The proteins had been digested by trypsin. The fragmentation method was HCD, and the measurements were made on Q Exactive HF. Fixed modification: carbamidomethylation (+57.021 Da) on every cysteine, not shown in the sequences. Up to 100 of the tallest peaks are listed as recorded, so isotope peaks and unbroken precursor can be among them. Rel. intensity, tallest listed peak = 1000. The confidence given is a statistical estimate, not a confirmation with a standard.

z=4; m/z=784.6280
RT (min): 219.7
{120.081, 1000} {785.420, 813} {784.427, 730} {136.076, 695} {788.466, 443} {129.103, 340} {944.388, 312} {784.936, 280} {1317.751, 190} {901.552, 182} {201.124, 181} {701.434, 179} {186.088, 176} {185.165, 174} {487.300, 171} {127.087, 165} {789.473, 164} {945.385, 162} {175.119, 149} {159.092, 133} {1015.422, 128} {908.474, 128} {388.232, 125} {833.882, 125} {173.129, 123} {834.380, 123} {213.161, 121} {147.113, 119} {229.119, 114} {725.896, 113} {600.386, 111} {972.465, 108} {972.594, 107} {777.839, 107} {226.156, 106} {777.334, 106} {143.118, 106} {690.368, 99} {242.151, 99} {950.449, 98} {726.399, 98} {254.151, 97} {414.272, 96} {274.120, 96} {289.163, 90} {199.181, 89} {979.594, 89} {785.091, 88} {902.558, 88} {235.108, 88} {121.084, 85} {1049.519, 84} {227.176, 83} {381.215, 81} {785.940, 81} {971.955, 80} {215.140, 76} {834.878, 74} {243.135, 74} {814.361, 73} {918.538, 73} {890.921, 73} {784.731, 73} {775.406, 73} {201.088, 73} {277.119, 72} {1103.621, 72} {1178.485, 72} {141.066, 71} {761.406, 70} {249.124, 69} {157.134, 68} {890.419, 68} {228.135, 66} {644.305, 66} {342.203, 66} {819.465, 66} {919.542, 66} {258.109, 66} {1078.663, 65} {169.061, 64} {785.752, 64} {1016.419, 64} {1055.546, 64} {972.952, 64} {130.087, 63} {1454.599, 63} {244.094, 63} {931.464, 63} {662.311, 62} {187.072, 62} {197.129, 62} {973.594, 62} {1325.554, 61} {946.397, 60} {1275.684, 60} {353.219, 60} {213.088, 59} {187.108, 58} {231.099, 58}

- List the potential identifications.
  ANFETVISTTEYILVEFYAPWCGHCK
Reliability: 0.99

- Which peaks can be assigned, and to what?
  y1 +K	147.113
y7	944.388
y8 +A	1015.422
y9 +Y	1178.485
y10 +F	1325.554
y11 +E	1454.599
y12(2+) +V	777.334
y13(2+) +L	833.882
y14(2+) +I	890.419
y15(2+) +Y	971.955
b2 +AN	186.088
b6	662.311
b7 +I	775.406
y1-18	129.103
y1-17	130.087
b2-17	169.061
b6-18	644.305
int LVE	342.203
immonium F	120.081
immonium Y	136.076
immonium W	159.092
immonium F+i	121.084
y12(2+)+i	777.839
y13(2+)+i	834.380
y13(2+)+2i	834.878
y14(2+)+i	890.921
y7+i	945.385
y7+2i	946.397
y8+i	1016.419